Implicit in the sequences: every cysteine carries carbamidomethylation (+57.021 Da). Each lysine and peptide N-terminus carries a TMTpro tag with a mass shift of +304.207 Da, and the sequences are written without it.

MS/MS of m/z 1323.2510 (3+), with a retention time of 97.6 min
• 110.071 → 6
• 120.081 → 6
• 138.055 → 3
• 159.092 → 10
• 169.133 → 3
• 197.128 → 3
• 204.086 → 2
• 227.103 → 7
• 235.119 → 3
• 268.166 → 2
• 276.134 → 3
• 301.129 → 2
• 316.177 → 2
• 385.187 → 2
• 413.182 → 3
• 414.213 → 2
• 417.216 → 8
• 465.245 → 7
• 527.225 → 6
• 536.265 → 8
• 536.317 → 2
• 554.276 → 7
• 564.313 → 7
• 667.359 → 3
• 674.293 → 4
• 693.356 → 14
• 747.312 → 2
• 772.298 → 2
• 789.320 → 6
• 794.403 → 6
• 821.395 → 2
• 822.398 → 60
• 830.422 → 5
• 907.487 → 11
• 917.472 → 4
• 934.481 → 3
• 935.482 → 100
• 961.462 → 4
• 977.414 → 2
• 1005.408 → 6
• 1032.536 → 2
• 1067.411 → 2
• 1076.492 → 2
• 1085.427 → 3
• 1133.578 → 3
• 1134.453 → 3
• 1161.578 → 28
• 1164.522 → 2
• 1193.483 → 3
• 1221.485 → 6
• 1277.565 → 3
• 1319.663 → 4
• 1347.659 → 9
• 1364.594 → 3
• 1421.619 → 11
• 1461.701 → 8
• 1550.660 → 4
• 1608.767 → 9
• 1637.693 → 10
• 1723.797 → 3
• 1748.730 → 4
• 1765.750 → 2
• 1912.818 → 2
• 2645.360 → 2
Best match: CVEELPEWNFDGSSTFQSEGSNSDMYLHPVAM - almost certain
PTMs: only the fixed ones; Theoretical neutral mass: 3966.7347 Da; Backbone bonds with an ion: 24 of 31; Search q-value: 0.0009; Peptide ends: one end was not made by the enzyme
Explained peaks:
- immonium H, 110.07
- immonium F, 120.08
- immonium W, 159.09
- internal-PV-CO, 169.13
- internal-PV, 197.13
- internal-PE, 227.10
- internal-HP, 235.12
- internal-PVA, 268.17
- internal-FQ, 276.13
- internal-WN, 301.13
- internal-PEW, 413.18
- internal-YLH, 414.21
- y4+, 417.22
- b1+, 465.25
- internal-PEWN, 527.23
- a2+, 536.32
- y5+, 554.28
- b2+, 564.31
- y6+, 667.36
- y12-NH3++, 674.29
- b3+, 693.36
- internal-PEWNFD, 789.32
- a4+, 794.40
- b4+, 822.40
- y7+, 830.42
- a5+, 907.49
- b5-H2O+, 917.47
- b5+, 935.48
- y8+, 961.46
- b6+, 1032.54
- y9+, 1076.49
- a7+, 1133.58
- b7+, 1161.58
- y11+, 1277.57
- a8+, 1319.66
- b8+, 1347.66
- y12+, 1364.59
- y13+, 1421.62
- b9+, 1461.70
- y14+, 1550.66
- b10+, 1608.77
- y15+, 1637.69
- b11+, 1723.80
- y16-NH3+, 1748.73
- y16+, 1765.75
- y17+, 1912.82

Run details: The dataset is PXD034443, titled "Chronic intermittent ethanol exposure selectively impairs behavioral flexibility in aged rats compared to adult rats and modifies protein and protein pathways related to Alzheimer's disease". Taxonomy: Rattus norvegicus. Protease: trypsin. Data were collected on Q Exactive HF.